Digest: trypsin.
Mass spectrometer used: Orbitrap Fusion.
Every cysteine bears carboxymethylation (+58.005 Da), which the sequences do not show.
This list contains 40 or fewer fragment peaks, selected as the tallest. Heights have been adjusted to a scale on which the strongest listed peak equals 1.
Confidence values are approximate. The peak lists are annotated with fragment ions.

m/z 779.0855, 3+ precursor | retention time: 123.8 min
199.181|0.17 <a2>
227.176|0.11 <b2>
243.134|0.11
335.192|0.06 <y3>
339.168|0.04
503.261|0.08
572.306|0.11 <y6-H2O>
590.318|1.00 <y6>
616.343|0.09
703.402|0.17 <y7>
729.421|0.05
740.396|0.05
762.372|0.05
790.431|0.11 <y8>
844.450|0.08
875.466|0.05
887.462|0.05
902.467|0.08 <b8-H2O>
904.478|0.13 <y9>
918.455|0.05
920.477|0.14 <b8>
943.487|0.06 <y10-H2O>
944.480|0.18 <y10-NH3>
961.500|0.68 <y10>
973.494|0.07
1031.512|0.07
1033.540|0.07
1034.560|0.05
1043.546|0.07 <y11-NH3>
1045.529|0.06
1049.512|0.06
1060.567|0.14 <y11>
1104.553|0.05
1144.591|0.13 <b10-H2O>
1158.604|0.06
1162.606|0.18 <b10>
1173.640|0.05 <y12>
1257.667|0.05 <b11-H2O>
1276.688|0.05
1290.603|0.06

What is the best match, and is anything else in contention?
ILTSVDQYLELVGNSLPGTTSK (prob. 0.99)
Probably mixed in: LETDISQMQGEMEDILQEAR, 3+, precursor 779.36. Ions: b2 at 243.134; y4 at 503.261; y5 at 616.343; y7 at 844.450; y8 at 973.494; y11 at 1290.603